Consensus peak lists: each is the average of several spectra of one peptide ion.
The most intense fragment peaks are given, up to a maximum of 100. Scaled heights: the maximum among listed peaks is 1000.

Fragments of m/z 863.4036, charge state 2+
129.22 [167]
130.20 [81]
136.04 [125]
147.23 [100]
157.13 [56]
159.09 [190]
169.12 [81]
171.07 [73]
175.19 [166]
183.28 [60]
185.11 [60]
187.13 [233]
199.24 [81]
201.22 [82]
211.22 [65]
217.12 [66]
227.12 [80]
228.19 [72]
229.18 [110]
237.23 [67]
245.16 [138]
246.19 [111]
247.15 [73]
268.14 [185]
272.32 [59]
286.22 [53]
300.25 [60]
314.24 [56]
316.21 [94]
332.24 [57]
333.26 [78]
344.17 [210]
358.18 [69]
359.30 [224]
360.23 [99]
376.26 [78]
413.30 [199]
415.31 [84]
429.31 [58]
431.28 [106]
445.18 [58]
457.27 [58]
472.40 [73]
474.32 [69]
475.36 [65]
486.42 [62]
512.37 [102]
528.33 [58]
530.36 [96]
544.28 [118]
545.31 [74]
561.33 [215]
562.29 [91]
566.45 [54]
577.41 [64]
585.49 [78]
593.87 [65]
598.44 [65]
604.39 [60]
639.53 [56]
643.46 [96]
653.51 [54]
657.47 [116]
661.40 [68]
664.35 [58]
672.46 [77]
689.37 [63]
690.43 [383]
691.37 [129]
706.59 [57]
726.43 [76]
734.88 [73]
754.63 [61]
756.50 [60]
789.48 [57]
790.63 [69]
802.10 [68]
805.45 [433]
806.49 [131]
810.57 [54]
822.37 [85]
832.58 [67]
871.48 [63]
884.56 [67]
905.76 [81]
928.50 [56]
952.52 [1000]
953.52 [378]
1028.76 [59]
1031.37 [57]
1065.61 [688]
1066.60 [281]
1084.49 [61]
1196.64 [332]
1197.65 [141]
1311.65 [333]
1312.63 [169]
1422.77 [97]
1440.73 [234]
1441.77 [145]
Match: VSVEDMLFDESDIAR 99%
Modified residues: none
Backbone bonds with an ion: 13 of 14
Identified fragments: 952.52: y8, 1065.61: y9, 805.45: y7, 690.43: y6, 953.52: y8 M+1, 1311.65: y11, 1196.64: y10, 1066.60: y9 M+1, 1440.73: y12, 187.13: b2, 359.30: y3, 561.33: y5, 159.09: a2, 268.14: b3-H2O, 1312.63: y11 M+1, 175.19: y1, 1441.77: y12 M+1, 1197.65: y10 M+1, 806.49: y7 M+1, 691.37: y6 M+1, 544.28: y5-NH3, 246.19: y2, 229.18: y2-NH3, 512.37: b5-H2O, 1422.77: y12-H2O, 643.46: b6-H2O, 530.36: b5, 562.29: y5 M+1, 415.31: b4, 169.12: b2-H2O, 672.46: y6-H2O, 474.32: y4, 661.40: b6, 756.50: b7-H2O, 457.27: y4-NH3, 157.13: y1-H2O, 286.22: b3

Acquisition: Source organism: Zea mays. Fragment ions were generated by HCD. Expect fragment mass errors of up to 0.5 m/z.